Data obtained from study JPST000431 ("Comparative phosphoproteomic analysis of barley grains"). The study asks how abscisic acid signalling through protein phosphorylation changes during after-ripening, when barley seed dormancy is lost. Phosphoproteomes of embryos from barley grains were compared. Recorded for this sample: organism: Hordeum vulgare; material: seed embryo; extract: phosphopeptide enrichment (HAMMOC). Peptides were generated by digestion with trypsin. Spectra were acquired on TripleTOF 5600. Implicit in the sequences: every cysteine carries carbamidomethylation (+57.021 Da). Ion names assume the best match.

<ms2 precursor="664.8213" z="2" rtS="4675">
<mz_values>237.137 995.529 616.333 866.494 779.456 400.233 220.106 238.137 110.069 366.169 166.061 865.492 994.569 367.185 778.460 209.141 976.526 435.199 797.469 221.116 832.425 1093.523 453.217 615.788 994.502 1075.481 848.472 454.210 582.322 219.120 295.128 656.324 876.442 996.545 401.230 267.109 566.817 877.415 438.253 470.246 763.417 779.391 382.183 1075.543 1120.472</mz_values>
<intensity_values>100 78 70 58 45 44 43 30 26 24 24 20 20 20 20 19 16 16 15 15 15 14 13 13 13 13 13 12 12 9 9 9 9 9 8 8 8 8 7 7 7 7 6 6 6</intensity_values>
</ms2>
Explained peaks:
  209.14 a2+
  237.14 b2+
  400.23 y3+
  435.20 b4-H2O+
  453.22 b4+
  778.46 y7-H3PO4+
  779.39 y6+
  865.49 y8-H3PO4+
  876.44 y7+
  1075.48 y9-NH3+
Best candidate: VHESPVLS(+79.97)PQR (confident)
PTMs: phosphorylation on S8
Molecular formula: C54H90N17O20P
Calculated monoisotopic mass: 1327.6286 Da
Error: -0.4 ppm
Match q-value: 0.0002
Residues whose order the peaks leave open: V1-H2, E3-S4, V6-S8, P9-R11